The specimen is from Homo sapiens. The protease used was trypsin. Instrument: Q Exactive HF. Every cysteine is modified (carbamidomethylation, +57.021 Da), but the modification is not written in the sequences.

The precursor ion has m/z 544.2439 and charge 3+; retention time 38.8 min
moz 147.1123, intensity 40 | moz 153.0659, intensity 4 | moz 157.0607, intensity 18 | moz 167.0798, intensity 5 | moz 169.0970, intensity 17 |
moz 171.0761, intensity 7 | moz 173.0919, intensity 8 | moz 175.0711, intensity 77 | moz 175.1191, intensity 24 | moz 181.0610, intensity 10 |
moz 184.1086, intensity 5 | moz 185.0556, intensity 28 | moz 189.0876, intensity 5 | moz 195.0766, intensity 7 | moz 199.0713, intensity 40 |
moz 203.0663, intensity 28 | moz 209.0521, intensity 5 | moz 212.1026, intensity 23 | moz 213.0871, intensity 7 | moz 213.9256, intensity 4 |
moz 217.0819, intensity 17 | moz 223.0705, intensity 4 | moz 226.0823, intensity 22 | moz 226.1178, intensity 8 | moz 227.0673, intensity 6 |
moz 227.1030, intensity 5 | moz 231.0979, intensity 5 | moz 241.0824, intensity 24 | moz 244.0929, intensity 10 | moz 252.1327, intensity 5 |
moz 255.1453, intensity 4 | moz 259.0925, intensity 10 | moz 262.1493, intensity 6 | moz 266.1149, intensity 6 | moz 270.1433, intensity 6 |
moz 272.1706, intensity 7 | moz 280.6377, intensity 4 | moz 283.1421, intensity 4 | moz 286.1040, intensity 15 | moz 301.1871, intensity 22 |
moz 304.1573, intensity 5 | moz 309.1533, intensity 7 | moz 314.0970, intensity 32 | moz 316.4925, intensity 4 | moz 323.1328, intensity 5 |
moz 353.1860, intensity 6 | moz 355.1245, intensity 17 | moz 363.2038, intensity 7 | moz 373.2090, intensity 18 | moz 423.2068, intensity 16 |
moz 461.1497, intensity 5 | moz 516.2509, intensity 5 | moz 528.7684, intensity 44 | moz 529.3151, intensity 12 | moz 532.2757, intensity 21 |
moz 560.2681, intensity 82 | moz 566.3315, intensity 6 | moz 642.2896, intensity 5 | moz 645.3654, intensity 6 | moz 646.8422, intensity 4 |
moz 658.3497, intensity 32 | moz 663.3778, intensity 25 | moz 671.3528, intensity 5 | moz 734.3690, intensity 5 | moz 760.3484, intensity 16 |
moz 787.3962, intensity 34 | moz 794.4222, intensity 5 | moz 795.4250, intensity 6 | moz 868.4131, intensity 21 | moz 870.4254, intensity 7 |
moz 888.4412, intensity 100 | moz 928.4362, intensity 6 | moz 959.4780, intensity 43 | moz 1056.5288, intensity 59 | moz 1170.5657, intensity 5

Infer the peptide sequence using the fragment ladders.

A neutral mass of 1629.710 Da follows from the precursor at m/z 544.2439 with charge 3+.

y fragments, read from the C-terminus, starting with one water and one proton (19.018):
y1 147.1123: +128.0945 = K
y3 373.2090: +226.0967 = maybe E + P; order not shown
y4 529.3151: +156.1061 = R
y5 658.3497: +129.0346 = E
y6 787.3962: +129.0465 = E
y7 888.4412: +101.0450 = T
y8 959.4780: +71.0368 = A
y9 1056.5288: +97.0508 = P
y10 1170.5657: +114.0369 = N
Last y ion to whole peptide (MH+): 460.15 = a gap, left open

b ions read from the N-terminal end; the starting point is a proton (1.007):
b2 203.0663: +202.0590 = maybe A + M, or D + S; order not shown
b4 461.1497: +258.0834 = tentatively E + E

These singly charged ions give only part of the sequence: <gap 202.0590><gap 258.0834>NPATEER<gap 226.0967>K.

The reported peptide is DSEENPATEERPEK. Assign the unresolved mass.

DS weighs 202.059, for the gap of 202.0590.
EE weighs 258.085, for the gap of 258.0834.
PE weighs 226.095, for the gap of 226.0967.
Whole peptide: calculated 1629.712 Da, measured 1629.710.

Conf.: 99%
Fragment ions:
147.11  y1
169.10  internal PA
173.09  internal AT
175.07  a2
184.11  internal NP-28
185.06  b2-18
189.09  internal SE-28
199.07  internal SE-18
203.07  b2
212.10  internal NP
213.09  internal TE-18
217.08  internal SE
226.08  internal EN-18
227.10  internal PE
231.10  internal TE
241.08  internal EE-18
244.09  internal EN
252.13  internal PAT-18
259.09  internal EE
270.14  internal PAT
283.14  internal NPA
314.10  b3-18
373.21  y3
461.15  b4
528.77  y9(2+)
529.32  y4
658.35  y5
787.40  y6
870.43  y7-18
888.44  y7
959.48  y8
1056.53  y9
1170.57  y10